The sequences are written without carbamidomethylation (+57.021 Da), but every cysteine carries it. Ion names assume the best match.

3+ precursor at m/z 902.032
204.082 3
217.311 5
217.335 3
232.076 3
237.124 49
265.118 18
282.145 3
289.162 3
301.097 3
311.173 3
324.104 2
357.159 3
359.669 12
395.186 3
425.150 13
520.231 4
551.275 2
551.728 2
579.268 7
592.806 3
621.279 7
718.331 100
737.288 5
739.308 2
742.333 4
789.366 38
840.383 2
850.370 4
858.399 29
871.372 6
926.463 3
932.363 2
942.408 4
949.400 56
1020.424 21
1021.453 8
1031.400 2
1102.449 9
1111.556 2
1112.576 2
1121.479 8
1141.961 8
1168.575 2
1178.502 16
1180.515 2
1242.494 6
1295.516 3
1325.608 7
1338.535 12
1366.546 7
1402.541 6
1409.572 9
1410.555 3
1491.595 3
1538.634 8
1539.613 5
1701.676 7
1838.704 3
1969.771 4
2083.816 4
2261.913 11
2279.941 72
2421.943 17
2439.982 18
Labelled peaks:
289.162	y(2)
520.231	y(4)
718.331	y(6)
359.669	y(6)(2+)
789.366	y(7)
395.186	y(7)(2+)
949.400	y(8)
1020.424	y(9)
1121.479	y(10)
1178.502	y(11)
1338.535	y(12)
1409.572	y(13)
1701.676	y(15)
1969.771	y(17)
2279.941	y(20)
2439.982	y(21)
265.118	b(2)
425.150	b(3)
1295.516	b(10)
1366.546	b(11)
2083.816	b(18)
932.363	y(8)-NH3
2261.913	y(20)-H2O
2421.943	y(21)-H2O
237.124	a(2)
204.082	AC-CO internal
232.076	AC internal
311.173	PVN internal
357.159	CPV internal
579.268	PVNMH internal
742.333	PVNMHY internal
Candidate: TYCPVNMHYEACGTACAPTCANR 0.99
Modifications: only the fixed ones; Elemental formula: C109H166N34O37S5; Calculated monoisotopic mass: 2703.0757 Da; Share of listed intensity explained: 77%; Species: Danio rerio; Observed mass: 2703.074 Da; Order not shown by the fragments: T1-Y2, P4-N6, M7-H8, Y9-E10, C20-A21, N22-R23

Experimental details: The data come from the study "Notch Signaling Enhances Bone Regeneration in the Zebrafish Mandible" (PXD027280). The sample under study is from Danio rerio. The sample: material: regenerating mandible tissue. The digesting enzyme was trypsin. Mass spectrometer: Q Exactive HF. Multiply charged fragments may be listed at their singly charged m/z, since the data were charge-deconvoluted.